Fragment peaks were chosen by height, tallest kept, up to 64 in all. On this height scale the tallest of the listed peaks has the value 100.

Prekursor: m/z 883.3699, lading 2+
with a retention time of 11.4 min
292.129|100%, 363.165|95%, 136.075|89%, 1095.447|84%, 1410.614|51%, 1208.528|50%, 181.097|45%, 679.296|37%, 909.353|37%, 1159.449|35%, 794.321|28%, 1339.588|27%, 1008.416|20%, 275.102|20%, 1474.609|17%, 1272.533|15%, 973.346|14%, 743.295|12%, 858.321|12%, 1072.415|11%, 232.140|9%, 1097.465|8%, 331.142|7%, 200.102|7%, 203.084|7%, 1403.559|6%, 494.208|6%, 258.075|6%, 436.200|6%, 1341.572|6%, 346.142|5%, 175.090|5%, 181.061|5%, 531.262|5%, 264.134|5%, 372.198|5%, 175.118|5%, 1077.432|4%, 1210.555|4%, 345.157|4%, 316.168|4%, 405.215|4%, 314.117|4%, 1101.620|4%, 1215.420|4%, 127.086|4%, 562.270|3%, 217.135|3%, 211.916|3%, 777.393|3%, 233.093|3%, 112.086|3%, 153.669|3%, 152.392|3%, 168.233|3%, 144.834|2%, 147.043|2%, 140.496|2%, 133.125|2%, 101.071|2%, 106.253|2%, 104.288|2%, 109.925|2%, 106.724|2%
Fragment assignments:
y1 +R: 175.118
y2 +G: 232.140
y4 +GM[+15.9949]: 436.200
y6 +C[+57.0215]F: 743.295
y7 +D: 858.321
y8 +D: 973.346
y9 +V: 1072.415
y10 +S: 1159.449
y11 +L: 1272.533
y13 +AM: 1474.609
b2 +YQ: 292.129
b3 +A: 363.165
b4 +M: 494.208
y4-64: 372.198
y6-64: 679.296
y7-64: 794.321
y8-64: 909.353
y9-64: 1008.416
y10-64: 1095.447
y11-64: 1208.528
y13-64: 1410.614
b2-17: 275.102
b3-18: 345.157
b3-17: 346.142
a2: 264.134
int AM-28: 175.090
int QA: 200.102
int AM: 203.084
int AML: 316.168
int QAM: 331.142
immonium Q: 101.071
immonium R-17: 112.086
immonium Y: 136.075
ID: YQAMLSVDDC[+57.0215]FGM[+15.9949]GR (0.99)
PTMs: carbamidomethylation on C10 and oxidation on M13
Calculated monoisotopic mass: 1764.7270 Da
Mass error: -1.0 ppm
Bond coverage: 11 of 14
Residues whose order the peaks leave open: Y1-Q2, C10-F11, G12-M13

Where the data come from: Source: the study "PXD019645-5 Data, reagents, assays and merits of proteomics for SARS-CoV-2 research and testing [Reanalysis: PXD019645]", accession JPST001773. Deep-scale proteomes of cell line models used in SARS-CoV-2 research (Calu-3, Caco-2, ACE2-transfected A549, Vero E6) and proteome changes upon viral infection of Vero E6 cells, reanalysed here. The digestion used trypsin. Instrument for these spectra: Orbitrap Fusion Lumos.